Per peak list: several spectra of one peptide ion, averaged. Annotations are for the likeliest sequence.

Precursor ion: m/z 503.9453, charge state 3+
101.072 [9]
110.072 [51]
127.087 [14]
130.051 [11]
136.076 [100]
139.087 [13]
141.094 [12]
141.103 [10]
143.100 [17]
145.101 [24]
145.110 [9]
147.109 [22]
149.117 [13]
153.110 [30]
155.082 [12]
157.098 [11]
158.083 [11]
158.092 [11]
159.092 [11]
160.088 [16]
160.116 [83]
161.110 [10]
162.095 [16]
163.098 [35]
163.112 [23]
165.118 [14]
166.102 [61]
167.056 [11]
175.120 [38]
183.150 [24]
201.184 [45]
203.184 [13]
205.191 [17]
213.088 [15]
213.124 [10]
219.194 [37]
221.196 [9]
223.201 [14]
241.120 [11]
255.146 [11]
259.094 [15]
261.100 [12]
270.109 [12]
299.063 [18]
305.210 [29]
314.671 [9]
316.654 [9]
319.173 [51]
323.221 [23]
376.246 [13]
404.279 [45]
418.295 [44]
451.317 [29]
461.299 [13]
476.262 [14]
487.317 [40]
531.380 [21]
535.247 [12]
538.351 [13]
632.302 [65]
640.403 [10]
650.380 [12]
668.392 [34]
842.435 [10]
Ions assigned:
175.120 y1 +R
319.173 y3 +GS
160.088 y3++
535.247 y5 +TD
632.302 y6 +P
316.654 y6++
842.435 y8 +PL
404.279 b1 +(itraq8)-V
668.392 b3 +TY
158.092 y1-NH3
487.317 b2-H2O
650.380 b3-H2O
640.403 a3
136.076 Y immonium
305.210 tag ion
Candidate: (itraq8)-VTYPLPTDGSR [confident]
Formula: C60[13C]7H108N17[15N]O21
Theoretical neutral mass: 1508.8142 Da
Matched intensity: 33%
Cleavages seen: 6 of 10

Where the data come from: The sample is from Escherichia coli. Fragmentation method: HCD.